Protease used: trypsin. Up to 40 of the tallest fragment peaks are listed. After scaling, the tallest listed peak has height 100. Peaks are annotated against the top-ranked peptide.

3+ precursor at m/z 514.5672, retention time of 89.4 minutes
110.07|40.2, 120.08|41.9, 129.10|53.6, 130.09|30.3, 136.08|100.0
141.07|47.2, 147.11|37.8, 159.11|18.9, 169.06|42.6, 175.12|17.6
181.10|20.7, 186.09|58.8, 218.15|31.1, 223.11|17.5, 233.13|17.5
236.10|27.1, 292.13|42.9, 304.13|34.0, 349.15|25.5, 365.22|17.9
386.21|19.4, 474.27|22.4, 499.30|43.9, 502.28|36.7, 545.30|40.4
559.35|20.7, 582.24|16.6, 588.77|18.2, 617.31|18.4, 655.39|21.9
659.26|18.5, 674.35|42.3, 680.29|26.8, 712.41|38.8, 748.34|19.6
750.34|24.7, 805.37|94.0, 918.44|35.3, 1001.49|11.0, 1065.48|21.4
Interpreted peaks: 147.11 y1 | 218.15 y2 | 365.22 y3 | 502.28 y4 | 617.31 y5 | 748.34 y6 | 805.37 y7 | 918.44 y8 | 1065.48 y9 | 186.09 b2 | 349.15 b3 | 129.10 y1-H2O | 130.09 y1-NH3 | 1001.49 y9-CH4SO | 588.77 y10-NH3++ | 169.06 b2-NH3 | 292.13 internal-YQ | 110.07 immonium H | 120.08 immonium F | 136.08 immonium Y
Rank 1: ANYQM[Oxidation]IGMDHFAK
Est. probability: 0.99
Mass error: -0.3 ppm
Cleavages seen: 11 of 12
From protein: Oxygen-independent coproporphyrinogen III oxidase (hemN, O25376)
Precursor neutral mass: 1540.680 Da